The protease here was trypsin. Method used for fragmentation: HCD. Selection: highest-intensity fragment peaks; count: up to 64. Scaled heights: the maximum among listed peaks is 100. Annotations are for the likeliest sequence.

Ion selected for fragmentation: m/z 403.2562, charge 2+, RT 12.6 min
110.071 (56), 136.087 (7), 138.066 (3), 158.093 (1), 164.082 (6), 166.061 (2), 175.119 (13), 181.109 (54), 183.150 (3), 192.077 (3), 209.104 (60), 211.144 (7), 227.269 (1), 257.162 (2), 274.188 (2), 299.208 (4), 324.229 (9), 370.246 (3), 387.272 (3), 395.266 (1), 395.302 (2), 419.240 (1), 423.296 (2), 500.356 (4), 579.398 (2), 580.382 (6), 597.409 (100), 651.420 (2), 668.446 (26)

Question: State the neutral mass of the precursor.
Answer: 804.498 Da = 2 × (m/z − 1.00728).

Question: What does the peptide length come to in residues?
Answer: A total of 7 residues.

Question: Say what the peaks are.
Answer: 597.409 is y5; 209.104 is b2; 110.071 is Imm-H; 181.109 is a2; 668.446 is y6; 175.119 is y1; 324.229 is internal PLL; 211.144 is internal PL; 580.382 is y5-NH3; 500.356 is y4; 299.208 is y5++; 370.246 is y3-NH3; 387.272 is y3; 183.150 is internal PL-CO; 423.296 is internal PLLV; 257.162 is y2-NH3; 651.420 is y6-NH3; 274.188 is y2; 158.093 is y1-NH3; 419.240 is b4; 395.266 is internal APLL

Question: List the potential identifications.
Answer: HAPLLVR
Match confidence: 0.99
Could also be: none in contention